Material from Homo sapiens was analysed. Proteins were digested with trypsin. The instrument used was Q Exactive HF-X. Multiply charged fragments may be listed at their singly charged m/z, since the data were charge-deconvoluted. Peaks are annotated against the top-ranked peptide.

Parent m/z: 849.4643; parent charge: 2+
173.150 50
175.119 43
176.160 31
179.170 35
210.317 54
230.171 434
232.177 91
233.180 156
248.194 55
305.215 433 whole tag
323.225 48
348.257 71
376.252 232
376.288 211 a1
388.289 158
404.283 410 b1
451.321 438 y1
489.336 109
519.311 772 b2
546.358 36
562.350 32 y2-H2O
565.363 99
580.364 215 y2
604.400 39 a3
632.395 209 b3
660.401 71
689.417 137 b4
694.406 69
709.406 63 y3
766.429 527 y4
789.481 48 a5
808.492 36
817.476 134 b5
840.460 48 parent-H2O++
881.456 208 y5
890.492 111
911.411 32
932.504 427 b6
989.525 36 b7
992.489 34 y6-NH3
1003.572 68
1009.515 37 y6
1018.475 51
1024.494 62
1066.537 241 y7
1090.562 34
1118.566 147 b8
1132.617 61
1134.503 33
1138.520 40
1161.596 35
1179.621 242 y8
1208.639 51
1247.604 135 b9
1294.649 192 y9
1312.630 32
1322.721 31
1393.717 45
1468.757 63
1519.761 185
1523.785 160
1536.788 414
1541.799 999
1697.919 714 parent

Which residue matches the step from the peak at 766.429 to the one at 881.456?
Observed 115.027, residue mass 115.027, matched to asparagine (N) with deamidation.

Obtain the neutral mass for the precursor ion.
Neutral mass: 1696.914 Da; formula: (m/z − 1.00728) × 2.

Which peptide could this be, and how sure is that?
[TMTpro]-VDLGQN[Deamidated]GEEK[TMTpro]
Conf.: 0.99

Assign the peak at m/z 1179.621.
The peak at m/z 1179.621 belongs to y8, i.e. the last 8 residues (LGQNGEEK), charge 1+.

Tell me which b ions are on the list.
b1, b2, b3, b4, b5, b6, b7, b8 and b9.

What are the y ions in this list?
y1, y2, y3, y4, y5, y6, y7, y8 and y9.